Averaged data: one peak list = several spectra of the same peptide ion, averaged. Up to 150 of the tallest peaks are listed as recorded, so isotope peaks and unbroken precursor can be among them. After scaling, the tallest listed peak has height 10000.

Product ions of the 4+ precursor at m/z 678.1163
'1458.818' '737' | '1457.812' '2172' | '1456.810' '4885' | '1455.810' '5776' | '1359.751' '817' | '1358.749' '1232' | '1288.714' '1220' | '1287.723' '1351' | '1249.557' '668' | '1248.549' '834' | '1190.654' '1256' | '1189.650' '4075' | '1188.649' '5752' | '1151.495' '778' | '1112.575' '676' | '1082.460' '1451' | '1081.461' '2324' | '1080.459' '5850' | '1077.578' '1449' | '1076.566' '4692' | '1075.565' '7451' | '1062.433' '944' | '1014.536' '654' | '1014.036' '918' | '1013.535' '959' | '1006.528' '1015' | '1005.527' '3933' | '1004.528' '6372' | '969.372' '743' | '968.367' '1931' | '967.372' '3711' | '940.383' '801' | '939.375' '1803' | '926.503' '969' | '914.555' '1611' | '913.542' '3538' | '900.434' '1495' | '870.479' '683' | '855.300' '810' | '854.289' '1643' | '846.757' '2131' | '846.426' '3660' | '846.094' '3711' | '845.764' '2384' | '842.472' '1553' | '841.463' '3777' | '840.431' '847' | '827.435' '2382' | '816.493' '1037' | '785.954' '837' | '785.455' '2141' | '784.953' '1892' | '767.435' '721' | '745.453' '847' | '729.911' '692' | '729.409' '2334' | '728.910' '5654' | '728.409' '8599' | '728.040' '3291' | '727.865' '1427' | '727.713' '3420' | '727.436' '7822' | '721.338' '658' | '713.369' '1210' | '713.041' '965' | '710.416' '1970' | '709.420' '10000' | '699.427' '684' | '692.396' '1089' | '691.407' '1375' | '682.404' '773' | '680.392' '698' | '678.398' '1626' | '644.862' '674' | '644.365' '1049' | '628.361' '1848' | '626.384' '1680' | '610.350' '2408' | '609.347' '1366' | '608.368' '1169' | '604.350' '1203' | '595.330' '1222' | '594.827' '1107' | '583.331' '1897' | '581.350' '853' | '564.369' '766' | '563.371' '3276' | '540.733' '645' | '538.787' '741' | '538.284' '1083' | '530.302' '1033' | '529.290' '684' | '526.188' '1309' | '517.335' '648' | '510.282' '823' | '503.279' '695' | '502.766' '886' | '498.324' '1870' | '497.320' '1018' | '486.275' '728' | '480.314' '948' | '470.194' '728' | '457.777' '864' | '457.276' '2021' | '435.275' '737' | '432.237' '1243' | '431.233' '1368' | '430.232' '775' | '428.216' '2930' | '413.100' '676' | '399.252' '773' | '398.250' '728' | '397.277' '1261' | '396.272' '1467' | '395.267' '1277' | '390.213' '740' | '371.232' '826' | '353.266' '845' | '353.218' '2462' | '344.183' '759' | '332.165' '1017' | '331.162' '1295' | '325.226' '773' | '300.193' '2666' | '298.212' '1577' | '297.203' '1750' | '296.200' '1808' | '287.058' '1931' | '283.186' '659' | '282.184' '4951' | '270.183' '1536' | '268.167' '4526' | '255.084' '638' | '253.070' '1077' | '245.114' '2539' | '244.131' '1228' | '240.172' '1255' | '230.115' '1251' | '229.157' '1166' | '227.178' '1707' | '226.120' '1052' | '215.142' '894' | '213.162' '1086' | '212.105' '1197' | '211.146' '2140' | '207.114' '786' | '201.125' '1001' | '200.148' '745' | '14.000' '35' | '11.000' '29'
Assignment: VVTAPTNGAC(+57.02)GIIPAVLAYYDKFIR
Certainty: near certain
Mods: carbamidomethylation on C10
Formula: C125H197N31O34S
Backbone bonds with an ion: 12 of 24
Source protein: L-serine dehydratase 2 (sdaB, P30744)
Taxon: Escherichia coli
Order not fixed by the main ion series: V1-T3, P5-I12, Y20-D21, F23-R25
Ions assigned: [(268.167, "internal PAV"), (282.184, "internal IPA"), (283.186, "internal IPA iso1"), (300.193, "b3"), (353.218, "b4-H2O"), (371.232, "b4"), (395.267, "internal IIPA"), (435.275, "y3"), (502.766, "y7++"), (538.284, "y8++"), (538.787, "y8++ iso1"), (563.371, "y4"), (564.369, "y4 iso1"), (594.827, "y9++"), (595.330, "y9++ iso1"), (644.365, "y10++"), (644.862, "y10++ iso1"), (728.409, "y12++"), (728.910, "y12++ iso1"), (729.409, "y12++ iso2"), (729.911, "y12++ iso3"), (784.953, "y13++"), (785.455, "y13++ iso1"), (785.954, "y13++ iso2"), (841.463, "y6"), (842.472, "y6 iso1"), (1004.528, "y7"), (1005.527, "y7 iso1"), (1006.528, "y7 iso2"), (1075.565, "y8"), (1076.566, "y8 iso1"), (1077.578, "y8 iso2"), (1188.649, "y9"), (1189.650, "y9 iso1"), (1190.654, "y9 iso2"), (1287.723, "y10"), (1288.714, "y10 iso1"), (1358.749, "y11"), (1359.751, "y11 iso1"), (1455.810, "y12"), (1456.810, "y12 iso1"), (1457.812, "y12 iso2"), (1458.818, "y12 iso3")]

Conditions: The sample was prepared from Escherichia coli. Which fragmentation method? HCD.